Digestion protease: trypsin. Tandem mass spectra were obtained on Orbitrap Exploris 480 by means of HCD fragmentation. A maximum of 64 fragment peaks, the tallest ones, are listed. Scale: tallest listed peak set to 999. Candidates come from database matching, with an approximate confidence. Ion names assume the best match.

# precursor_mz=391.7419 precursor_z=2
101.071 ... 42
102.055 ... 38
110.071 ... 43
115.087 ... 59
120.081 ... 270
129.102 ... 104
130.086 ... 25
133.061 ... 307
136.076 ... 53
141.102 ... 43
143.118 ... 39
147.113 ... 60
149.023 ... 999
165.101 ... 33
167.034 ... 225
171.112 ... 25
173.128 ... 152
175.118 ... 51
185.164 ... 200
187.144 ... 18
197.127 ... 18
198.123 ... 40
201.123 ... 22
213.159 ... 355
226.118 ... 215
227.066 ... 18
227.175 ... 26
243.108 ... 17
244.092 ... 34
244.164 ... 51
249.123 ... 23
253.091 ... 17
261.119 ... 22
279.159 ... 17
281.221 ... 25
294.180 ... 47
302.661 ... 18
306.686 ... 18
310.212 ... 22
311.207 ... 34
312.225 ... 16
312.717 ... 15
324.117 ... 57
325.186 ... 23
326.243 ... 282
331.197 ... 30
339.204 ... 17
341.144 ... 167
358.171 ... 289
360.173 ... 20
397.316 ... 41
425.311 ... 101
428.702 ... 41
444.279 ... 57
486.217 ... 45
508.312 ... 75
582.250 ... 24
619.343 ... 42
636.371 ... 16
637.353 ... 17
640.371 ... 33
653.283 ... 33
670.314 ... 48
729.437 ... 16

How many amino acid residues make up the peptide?
A total of 7 residues.

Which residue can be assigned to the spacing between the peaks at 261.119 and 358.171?
The interval measures 97.052 and matches proline (P), residue mass 97.053.

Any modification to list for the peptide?
The answer is no.

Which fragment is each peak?
213.159	b2
133.061	y1
358.171	y3
326.243	b3
185.164	a2
341.144	y3-NH3
425.311	b4
101.071	Imm-Q
397.316	a4
244.092	y2-NH3
325.186	internal VPQ
261.119	y2
310.212	internal IVP
243.108	y2-H2O

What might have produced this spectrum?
{"VLIVPQN": "highly likely, 95%"}